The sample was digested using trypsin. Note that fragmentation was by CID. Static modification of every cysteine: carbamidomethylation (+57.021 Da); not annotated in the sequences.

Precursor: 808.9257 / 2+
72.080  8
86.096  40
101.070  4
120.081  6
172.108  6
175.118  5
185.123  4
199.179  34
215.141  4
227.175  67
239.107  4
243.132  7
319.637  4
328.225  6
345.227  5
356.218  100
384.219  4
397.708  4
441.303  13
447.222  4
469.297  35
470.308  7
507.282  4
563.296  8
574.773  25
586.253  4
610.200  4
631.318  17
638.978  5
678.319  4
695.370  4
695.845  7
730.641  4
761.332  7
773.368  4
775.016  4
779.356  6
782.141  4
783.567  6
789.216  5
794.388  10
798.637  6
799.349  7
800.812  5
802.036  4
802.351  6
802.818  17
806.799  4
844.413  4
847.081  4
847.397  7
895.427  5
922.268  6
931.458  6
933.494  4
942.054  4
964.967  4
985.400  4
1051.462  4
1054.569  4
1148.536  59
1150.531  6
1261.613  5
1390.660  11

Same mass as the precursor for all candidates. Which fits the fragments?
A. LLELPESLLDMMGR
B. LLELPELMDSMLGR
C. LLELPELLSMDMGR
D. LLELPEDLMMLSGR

Candidate B: LLELPELMDSMLGR. b and y ions with a match: 10 for A, 14 for B, 10 for C and 12 for D.

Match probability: 0.99
Explained peaks: b(3) at 356.218; b(2) at 227.175; y(10) at 1148.536; immonium L/I at 86.096; b(4) at 469.297; a(2) at 199.179; y(10)^2+ at 574.773; y(11)^2+ at 631.318; a(4) at 441.303; y(12) at 1390.660; y(5) at 563.296; int LE at 243.132; y(12)^2+ at 695.845; a(3) at 328.225; y(1) at 175.118; y(11) at 1261.613; y(3) at 345.227; b(9) at 1054.569; int PELMD at 586.253; y(6) at 678.319